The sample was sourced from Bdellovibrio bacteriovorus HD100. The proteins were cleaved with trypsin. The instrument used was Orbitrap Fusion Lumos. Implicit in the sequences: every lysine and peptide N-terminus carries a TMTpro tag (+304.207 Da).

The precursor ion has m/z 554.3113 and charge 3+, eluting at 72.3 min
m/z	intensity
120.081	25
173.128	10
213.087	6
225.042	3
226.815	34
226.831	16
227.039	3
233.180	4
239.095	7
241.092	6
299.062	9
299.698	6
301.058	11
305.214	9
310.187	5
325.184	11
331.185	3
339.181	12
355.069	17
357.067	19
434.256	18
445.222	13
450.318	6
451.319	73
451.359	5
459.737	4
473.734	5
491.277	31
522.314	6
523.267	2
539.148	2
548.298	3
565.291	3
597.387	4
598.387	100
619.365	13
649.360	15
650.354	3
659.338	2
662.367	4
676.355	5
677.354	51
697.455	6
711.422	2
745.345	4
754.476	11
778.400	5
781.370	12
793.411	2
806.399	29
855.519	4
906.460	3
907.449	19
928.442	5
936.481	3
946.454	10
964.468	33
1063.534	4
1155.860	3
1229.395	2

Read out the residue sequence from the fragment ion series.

Neutral mass 1659.912 Da (precursor m/z 554.3113, 3+).

The y ladder begins at 19.018 (water plus a proton) and is read from the C-terminus:
y1 451.319: +432.301 = K(+304.21)
y2 598.387: +147.068 = F
y3 697.455: +99.068 = V
y4 754.476: +57.021 = G
y5 855.519: +101.043 = T
The gap from the last y ion to the whole peptide (MH+) is 805.40, which corresponds to an unresolved gap

The b ions, taken from the N-terminus, build up from a proton (1.007):
b1 434.256: +433.249 = E with the terminal +304.21
b2 491.277: +57.021 = G
b3 677.354: +186.077 = W
b4 806.399: +129.045 = E
b5 907.449: +101.050 = T
b6 964.468: +57.019 = G
b7 1063.534: +99.066 = V
From the final b ion to the full peptide (MH+, water subtracted): 579.37 = maybe F + K(+304.21); order not shown

The assignment is EGWETGVFK, and calculation gives its mass as 1659.912 Da.

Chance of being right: 99%
Ions assigned: immonium F = 120.081 | y2²⁺ = 299.698 | cleaved tag = 305.214 | b1 = 434.256 | y1 = 451.319 | b2 = 491.277 | y2 = 598.387 | a3 = 649.360 | b3 = 677.354 | y3 = 697.455 | y4 = 754.476 | a4 = 778.400 | b4 = 806.399 | y5 = 855.519 | b5 = 907.449 | b6-H2O = 946.454 | b6 = 964.468 | b7 = 1063.534
Likely also present: METDFLPPHLR (3+, m/z 553.97): y4 = 522.314 | y5 = 619.365 | b4 = 781.370 | b5 = 928.442